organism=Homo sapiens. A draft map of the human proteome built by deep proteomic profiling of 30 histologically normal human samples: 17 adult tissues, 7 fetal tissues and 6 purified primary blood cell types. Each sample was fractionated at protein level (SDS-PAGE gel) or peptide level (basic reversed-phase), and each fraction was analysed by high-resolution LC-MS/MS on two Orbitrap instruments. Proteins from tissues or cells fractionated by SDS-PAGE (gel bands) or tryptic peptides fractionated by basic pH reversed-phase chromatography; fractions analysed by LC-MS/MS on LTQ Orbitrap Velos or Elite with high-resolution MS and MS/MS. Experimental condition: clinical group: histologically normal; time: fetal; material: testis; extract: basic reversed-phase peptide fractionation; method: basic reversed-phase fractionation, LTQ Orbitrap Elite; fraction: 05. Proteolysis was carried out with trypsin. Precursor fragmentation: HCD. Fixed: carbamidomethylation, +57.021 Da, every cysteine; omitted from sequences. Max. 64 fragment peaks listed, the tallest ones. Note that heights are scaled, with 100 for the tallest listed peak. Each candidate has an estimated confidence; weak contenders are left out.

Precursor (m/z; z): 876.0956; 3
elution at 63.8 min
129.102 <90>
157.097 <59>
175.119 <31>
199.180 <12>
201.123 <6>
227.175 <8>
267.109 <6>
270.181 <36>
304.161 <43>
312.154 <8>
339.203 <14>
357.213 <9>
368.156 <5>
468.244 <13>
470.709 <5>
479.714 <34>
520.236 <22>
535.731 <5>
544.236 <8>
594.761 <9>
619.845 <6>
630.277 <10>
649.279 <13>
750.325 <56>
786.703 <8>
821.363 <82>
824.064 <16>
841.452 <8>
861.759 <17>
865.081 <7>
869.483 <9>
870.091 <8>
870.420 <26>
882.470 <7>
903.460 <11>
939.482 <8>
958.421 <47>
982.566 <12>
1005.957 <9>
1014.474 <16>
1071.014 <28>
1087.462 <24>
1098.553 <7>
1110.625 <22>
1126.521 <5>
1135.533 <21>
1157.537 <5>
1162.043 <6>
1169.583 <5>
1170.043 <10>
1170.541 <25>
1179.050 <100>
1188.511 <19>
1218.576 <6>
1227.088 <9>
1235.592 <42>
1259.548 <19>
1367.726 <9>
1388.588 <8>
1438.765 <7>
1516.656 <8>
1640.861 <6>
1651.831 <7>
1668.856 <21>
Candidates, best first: {"(+43.01)-IISEINRLQQEATEHATESEER": "high"}
Elemental formula: C107H176N34O43 | Theoretical neutral mass: 2625.2631 Da | Matched intensity: 90% | From protein: EMILIN-1 (EMILIN1, Q9Y6C2) | Protein's organism: Homo sapiens | Order not shown by the fragments: N6-R7, S19-E20
Ions assigned: {"129.102": "a1", "157.097": "b1", "175.119": "y1", "201.123": "internal IS", "267.109": "internal EH", "270.181": "b2", "304.161": "y2", "339.203": "b3-H2O", "357.213": "b3", "368.156": "internal TEH", "468.244": "b4-H2O", "470.709": "y8-H2O^2", "479.714": "y8^2", "520.236": "y4", "544.236": "y9^2", "594.761": "y10^2", "619.845": "b10^2", "630.277": "y11^2", "649.279": "y5", "750.325": "y6", "821.363": "y7", "824.064": "y21^3", "869.483": "b7", "870.091": "prec-H2O^3", "870.420": "prec-NH3^3", "903.460": "b15^2", "958.421": "y8", "982.566": "b8", "1005.957": "y17-NH3^2", "1014.474": "y17^2", "1071.014": "y18^2", "1087.462": "y9", "1110.625": "b9", "1126.521": "y19-H2O^2", "1135.533": "y19^2", "1170.043": "y20-H2O^2", "1170.541": "y20-NH3^2", "1179.050": "y20^2", "1188.511": "y10", "1227.088": "y21-NH3^2", "1235.592": "y21^2", "1259.548": "y11", "1367.726": "b11", "1388.588": "y12", "1438.765": "b12", "1516.656": "y13", "1640.861": "a14", "1651.831": "b14-NH3", "1668.856": "b14"}